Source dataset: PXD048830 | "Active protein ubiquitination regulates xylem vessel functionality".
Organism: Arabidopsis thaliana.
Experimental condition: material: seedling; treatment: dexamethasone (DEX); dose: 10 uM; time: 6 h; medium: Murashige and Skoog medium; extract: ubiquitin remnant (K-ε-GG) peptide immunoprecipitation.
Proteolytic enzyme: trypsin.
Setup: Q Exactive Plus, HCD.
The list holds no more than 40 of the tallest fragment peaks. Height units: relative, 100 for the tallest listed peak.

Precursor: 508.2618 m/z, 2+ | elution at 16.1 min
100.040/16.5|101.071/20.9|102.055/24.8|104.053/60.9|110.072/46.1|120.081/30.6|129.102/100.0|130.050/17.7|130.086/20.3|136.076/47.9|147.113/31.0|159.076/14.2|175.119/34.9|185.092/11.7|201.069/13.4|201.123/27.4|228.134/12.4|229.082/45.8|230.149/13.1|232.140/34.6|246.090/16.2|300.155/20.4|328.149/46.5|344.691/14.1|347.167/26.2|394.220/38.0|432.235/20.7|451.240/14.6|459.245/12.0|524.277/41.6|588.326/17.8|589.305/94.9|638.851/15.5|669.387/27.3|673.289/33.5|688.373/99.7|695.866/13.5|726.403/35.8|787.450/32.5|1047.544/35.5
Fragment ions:
ion	m/z
b1	100.040
E immonium	102.055
y1	175.119
b2	229.082
y2	232.140
a3	300.155
b3	328.149
y5^2+	344.691
y3	347.167
y6^2+	394.220
y4	589.305
y5	688.373
Sequence: (ac)-GEVVK(gg)DGR
Match confidence: 0.99
Close rivals: none close
PTMs: acetylation on the N-terminus and a diglycine remnant of ubiquitin on K5; Calculated monoisotopic mass: 1014.5094 Da; Precursor error: -0.4 ppm; Backbone bonds with an ion: 7 of 7; Measured neutral mass: 1014.509 Da; Order not shown by the fragments: none